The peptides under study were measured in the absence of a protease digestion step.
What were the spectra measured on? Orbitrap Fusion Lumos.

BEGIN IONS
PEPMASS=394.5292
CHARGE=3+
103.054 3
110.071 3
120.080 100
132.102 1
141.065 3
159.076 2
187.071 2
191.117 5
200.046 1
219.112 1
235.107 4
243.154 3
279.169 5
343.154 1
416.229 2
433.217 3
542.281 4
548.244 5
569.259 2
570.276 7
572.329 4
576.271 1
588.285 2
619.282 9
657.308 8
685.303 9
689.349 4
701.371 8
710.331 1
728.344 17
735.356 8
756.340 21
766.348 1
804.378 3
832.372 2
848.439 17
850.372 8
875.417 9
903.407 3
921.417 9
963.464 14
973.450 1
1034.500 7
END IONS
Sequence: FADFERHFL (almost certain)
Elemental formula: C57H76N14O14 | Monoisotopic mass: 1180.5665 Da | Precursor mass error: -0.7 ppm | Cleavages seen: 8 of 8 | From protein: Kinesin-like protein KIF22 (KIF22, Q14807) | Residues whose order the peaks leave open: none
Peak identities: {"120.080": "Imm-F", "848.439": "y6+", "963.464": "y7+", "875.417": "a7+", "701.371": "y5+", "1034.500": "y8+", "570.276": "internal FERH", "548.244": "internal DFER", "191.117": "a2+", "279.169": "y2+", "572.329": "y4+", "903.407": "b7+", "110.071": "Imm-H", "433.217": "internal FER", "416.229": "y3+", "159.076": "internal AD-CO", "187.071": "internal AD", "766.348": "b6+", "132.102": "y1+", "219.112": "b2+"}